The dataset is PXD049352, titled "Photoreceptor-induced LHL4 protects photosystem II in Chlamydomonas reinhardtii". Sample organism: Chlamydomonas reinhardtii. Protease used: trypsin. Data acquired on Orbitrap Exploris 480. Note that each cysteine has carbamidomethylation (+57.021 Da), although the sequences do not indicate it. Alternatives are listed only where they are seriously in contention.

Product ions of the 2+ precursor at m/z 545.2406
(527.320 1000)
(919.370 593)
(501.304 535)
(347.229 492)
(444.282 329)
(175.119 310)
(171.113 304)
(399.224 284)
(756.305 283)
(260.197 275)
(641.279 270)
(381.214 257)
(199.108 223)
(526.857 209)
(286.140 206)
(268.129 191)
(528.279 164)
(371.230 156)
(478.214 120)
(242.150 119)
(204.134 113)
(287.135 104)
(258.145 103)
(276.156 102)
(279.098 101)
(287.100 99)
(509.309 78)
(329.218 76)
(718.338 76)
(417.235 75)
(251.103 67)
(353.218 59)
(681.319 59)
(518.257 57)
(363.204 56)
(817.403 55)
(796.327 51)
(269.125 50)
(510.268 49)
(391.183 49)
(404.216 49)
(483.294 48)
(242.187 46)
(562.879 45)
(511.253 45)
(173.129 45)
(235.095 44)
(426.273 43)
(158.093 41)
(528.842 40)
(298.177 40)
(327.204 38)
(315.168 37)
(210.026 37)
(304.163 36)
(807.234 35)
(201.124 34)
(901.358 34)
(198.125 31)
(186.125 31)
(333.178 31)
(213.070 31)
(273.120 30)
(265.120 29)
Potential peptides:
1. AVYDYSDEK	99%
Modified residues: none
Elemental formula: C48H68N10O19
Precursor mass error: +0.4 ppm
Explained intensity: 21%
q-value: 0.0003
Protein's organism: Chlamydomonas reinhardtii
Stretches of unproven order: A1-V2, E8-K9
Peak labels: {"y2": 276.156, "y3": 391.183, "y4": 478.214, "y5": 641.279, "y6": 756.305, "y7": 919.370, "b2": 171.113, "y2-H2O": 258.145, "y7-H2O": 901.358}